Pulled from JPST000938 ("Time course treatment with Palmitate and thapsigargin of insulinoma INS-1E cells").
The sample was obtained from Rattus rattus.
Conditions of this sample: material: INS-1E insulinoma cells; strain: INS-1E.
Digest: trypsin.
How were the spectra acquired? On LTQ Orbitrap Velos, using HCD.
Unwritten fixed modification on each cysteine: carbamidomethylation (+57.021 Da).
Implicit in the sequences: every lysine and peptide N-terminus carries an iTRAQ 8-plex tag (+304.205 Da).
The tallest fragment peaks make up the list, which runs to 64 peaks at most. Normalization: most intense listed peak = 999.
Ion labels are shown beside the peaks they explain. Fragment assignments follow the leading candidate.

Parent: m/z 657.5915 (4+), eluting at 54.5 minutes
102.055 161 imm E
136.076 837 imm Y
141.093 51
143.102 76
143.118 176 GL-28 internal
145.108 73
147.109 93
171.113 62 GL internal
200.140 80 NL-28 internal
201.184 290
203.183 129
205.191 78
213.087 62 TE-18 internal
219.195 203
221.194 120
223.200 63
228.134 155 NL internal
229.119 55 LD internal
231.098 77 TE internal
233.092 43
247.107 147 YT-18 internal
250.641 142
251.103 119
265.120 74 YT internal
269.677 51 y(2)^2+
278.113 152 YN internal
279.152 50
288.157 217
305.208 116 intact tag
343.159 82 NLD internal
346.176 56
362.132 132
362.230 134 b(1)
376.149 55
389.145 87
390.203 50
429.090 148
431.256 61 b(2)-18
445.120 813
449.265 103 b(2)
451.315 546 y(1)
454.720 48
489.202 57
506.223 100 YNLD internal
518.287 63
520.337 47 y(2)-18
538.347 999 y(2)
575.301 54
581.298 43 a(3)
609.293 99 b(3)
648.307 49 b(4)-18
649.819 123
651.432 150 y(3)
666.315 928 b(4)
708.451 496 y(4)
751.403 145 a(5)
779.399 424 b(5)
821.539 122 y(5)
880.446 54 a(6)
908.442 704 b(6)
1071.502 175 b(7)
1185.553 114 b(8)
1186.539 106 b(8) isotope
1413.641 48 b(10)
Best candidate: GSCGLEYNLDYTELGLSK
Confidence: confident, 99%
Modifications: only the fixed ones | Molecular formula: C101[13C]14H183N27[15N]2O38S | Calculated mass: 2626.3410 Da | Matched intensity: 70% | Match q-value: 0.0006 | From protein: Store-operated calcium entry-associated regulatory factor (Saraf, Q6AYN2) | Location: 129-146 | Measured neutral mass: 2626.337 Da